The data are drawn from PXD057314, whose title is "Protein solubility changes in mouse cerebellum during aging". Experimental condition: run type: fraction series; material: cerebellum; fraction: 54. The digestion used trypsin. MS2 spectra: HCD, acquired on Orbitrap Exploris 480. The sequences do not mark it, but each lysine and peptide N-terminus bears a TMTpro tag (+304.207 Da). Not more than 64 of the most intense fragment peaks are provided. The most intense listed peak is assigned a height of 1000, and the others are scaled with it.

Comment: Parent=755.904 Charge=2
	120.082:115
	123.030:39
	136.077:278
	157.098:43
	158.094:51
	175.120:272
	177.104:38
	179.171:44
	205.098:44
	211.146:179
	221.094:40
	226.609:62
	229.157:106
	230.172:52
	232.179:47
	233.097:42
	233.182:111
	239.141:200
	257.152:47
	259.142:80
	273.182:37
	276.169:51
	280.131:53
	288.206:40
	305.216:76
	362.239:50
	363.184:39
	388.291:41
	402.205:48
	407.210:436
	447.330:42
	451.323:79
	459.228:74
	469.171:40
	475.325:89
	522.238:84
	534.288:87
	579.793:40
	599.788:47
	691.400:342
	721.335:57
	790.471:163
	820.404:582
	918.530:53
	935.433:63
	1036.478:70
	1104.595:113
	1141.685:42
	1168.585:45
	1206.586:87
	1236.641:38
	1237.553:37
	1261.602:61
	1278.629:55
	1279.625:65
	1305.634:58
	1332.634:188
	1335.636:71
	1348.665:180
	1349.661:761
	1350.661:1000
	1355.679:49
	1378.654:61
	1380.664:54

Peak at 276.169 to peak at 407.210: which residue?
Taking the difference yields 131.041, in agreement with methionine (M), residue mass 131.040.

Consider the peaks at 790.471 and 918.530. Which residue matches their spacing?
Observed 128.059, residue mass 128.059, matched to glutamine (Q).

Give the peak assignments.
175.120 y1 | 276.169 y2 | 407.210 y3 | 522.238 y4 | 721.335 y6 | 820.404 y7 | 935.433 y8 | 1036.478 y9 | 362.239 b1 | 475.325 b2 | 691.400 b4 | 790.471 b5 | 918.530 b6 | 1104.595 b8 | 158.094 y1-NH3 | 259.142 y2-NH3 | 447.330 a2 | 305.216 whole tag

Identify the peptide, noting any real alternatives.
1) GLTDVQADMTR, 99%

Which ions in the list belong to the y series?
y1, y2, y3, y4, y6, y7, y8 and y9.

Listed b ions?
b1, b2, b4, b5, b6 and b8.

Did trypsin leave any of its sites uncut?
No site was missed.